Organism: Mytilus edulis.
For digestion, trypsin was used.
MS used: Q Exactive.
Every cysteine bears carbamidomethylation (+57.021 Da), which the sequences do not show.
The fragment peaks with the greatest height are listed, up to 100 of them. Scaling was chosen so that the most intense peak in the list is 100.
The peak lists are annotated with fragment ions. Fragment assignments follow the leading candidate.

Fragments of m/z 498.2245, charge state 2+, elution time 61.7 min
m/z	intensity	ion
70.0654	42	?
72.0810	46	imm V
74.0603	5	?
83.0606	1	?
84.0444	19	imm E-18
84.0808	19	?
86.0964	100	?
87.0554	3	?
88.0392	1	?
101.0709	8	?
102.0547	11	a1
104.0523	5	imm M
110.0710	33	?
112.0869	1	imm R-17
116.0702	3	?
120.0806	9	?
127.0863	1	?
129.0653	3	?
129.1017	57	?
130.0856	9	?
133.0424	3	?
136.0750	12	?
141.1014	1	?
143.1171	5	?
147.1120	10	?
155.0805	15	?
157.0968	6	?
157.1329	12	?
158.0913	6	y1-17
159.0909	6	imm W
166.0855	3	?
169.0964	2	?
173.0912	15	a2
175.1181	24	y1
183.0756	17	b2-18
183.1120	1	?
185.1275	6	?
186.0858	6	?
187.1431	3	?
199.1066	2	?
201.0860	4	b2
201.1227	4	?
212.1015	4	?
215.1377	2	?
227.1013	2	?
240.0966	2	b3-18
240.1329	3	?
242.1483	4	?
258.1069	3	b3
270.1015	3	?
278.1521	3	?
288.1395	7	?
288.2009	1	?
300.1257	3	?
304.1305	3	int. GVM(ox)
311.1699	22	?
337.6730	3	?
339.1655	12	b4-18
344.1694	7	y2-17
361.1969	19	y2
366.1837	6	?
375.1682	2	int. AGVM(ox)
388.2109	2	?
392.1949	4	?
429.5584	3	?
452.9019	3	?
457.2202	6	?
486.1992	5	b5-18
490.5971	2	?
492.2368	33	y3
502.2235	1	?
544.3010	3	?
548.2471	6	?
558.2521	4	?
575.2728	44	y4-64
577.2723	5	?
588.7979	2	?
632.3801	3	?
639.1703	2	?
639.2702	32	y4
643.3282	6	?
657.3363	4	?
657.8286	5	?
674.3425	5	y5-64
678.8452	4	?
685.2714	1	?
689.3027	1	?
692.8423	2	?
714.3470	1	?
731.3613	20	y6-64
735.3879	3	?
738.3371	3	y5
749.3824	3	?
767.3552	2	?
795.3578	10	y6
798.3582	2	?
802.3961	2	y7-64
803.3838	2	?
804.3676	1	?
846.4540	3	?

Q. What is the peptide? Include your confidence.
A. EAGVM(ox)MWR
Chance of being right: 99%

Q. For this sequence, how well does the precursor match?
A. The calculated m/z equals 498.2255; accordingly, the error equals -2.0 ppm.

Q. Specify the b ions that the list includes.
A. b2 and b3.